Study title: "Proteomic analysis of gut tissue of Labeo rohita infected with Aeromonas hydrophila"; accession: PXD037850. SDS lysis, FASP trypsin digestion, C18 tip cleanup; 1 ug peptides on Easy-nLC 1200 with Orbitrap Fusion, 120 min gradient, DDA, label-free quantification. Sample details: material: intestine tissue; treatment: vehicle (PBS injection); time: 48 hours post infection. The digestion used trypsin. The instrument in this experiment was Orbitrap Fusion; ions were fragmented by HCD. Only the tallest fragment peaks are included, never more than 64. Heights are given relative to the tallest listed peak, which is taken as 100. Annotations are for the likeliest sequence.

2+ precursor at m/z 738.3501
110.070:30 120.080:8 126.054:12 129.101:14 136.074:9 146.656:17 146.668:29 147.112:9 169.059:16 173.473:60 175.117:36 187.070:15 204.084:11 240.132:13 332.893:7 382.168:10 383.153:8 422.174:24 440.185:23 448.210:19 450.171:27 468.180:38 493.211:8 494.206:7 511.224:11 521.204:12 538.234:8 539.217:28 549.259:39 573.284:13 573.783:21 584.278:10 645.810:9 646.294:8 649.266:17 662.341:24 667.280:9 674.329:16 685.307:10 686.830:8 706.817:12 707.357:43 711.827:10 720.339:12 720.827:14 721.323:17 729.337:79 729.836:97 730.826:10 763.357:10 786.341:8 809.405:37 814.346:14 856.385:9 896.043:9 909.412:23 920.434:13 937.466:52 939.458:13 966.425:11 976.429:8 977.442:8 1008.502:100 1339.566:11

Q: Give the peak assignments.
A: 175.12: y1 +R, 448.21: y4 +GTD, 549.26: y5 +T, 662.34: y6 +I, 809.41: y7 +F, 937.47: y8 +Q, 1008.50: y9 +A, 573.28: y10^2 +H, 187.07: b2 +EG, 468.18: b5 +SGH, 539.22: b6 +A, 667.28: b7 +Q, 814.35: b8 +F, 920.43: y8-17, 169.06: b2-18, 450.17: b5-18, 521.20: b6-18, 649.27: b7-18, 909.41: b9-18, 440.19: a5, 511.22: a6, 786.34: a8, 729.34: parent-18^2, 110.07: Imm-H, 120.08: Imm-F, 729.84: parent-18^2+i

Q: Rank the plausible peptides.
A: EGSGHAQFITGTDR
Certainty: very strong, 99%

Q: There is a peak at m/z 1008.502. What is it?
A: The ion y9 gives the peak at m/z 1008.502; it corresponds to the last 9 residues (AQFITGTDR), charge 1+.

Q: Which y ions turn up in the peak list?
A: y1, y4, y5, y6, y7, y8, y9 and y10.

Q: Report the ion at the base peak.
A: The signal at m/z 1008.502 corresponds to y9, namely the last 9 residues (AQFITGTDR), charge 1+.